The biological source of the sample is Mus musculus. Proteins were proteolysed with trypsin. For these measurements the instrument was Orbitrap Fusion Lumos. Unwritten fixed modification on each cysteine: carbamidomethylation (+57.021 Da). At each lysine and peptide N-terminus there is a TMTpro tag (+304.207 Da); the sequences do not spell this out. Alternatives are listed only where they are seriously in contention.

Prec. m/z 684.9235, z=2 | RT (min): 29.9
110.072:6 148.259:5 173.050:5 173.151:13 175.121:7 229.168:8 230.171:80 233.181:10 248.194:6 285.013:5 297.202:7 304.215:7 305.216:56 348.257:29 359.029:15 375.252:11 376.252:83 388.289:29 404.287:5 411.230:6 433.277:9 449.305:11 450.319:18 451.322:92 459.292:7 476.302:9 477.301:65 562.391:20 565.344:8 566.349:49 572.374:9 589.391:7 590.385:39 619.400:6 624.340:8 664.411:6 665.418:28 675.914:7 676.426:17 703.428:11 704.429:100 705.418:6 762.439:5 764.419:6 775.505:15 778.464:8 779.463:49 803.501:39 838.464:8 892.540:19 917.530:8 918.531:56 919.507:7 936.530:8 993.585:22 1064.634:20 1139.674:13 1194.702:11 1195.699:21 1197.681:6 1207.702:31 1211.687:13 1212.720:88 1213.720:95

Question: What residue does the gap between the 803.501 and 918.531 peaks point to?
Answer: The residue mass of aspartate (D) is 115.027, which matches the gap of 115.030.

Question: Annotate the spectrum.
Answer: 451.322: y1; 566.349: y2; 665.418: y3; 779.463: y4; 892.540: y5; 993.585: y6; 376.252: b1; 477.301: b2; 590.385: b3; 704.429: b4; 803.501: b5; 918.531: b6; 762.439: y4-NH3; 459.292: b2-H2O; 572.374: b3-H2O; 348.257: a1; 449.305: a2; 562.391: a3; 775.505: a5; 675.914: parent-H2O++; 305.216: whole tag

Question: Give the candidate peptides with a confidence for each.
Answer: ATLNVDK
Conf.: 99%

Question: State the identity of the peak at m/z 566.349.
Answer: What appears at m/z 566.349 is y2, namely the last 2 residues (DK), charge 1+.

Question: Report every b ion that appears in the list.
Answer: b1, b2, b3, b4, b5 and b6.

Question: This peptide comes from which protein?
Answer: Synaptosomal-associated protein 47 (Snap47, Q8R570), residues 398 to 404; it is shared, with other genes numbering 1.